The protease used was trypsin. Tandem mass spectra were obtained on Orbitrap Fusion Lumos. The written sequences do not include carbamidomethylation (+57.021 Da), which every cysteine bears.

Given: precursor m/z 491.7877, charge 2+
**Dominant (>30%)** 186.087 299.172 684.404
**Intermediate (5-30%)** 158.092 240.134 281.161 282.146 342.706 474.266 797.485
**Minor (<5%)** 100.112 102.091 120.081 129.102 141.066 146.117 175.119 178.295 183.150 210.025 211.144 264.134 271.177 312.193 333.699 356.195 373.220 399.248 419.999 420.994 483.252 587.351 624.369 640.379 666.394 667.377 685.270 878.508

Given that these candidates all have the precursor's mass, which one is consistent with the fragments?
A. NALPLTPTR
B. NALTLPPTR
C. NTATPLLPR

(A)

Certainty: 99%
Fragment assignments: 158.092 a2, 175.119 y1, 183.150 internal-LP-CO, 186.087 b2, 211.144 internal-LP, 271.177 a3, 281.161 b3-H2O, 282.146 b3-NH3, 299.172 b3, 312.193 internal-PLT, 333.699 y6-H2O++, 342.706 y6++, 356.195 y3-NH3, 373.220 y3, 399.248 y7++, 474.266 y4, 587.351 y5, 666.394 y6-H2O, 667.377 y6-NH3, 684.404 y6, 797.485 y7